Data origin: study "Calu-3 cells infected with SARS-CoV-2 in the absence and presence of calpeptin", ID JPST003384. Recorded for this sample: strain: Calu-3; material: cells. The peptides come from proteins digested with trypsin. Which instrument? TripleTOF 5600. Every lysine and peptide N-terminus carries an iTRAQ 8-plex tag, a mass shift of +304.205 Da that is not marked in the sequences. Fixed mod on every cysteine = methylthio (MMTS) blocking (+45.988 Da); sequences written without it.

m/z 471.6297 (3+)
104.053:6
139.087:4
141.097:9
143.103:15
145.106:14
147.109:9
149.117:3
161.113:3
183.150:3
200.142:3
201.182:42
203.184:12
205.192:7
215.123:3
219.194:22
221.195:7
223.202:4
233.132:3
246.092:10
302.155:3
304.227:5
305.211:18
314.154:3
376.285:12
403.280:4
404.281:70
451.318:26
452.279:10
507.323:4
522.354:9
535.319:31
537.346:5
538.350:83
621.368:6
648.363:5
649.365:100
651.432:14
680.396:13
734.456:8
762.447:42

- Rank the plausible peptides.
  * VMNLISK, probability 0.99

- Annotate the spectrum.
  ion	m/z
imm. M	104.053
MN internal	246.092
tag ion	305.211
a1	376.285
b1	404.281
y1	451.318
a2	507.323
b2	535.319
y2	538.350
a3	621.368
b3	649.365
y3	651.432
a4	734.456
b4	762.447

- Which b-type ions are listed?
  b1, b2, b3 and b4.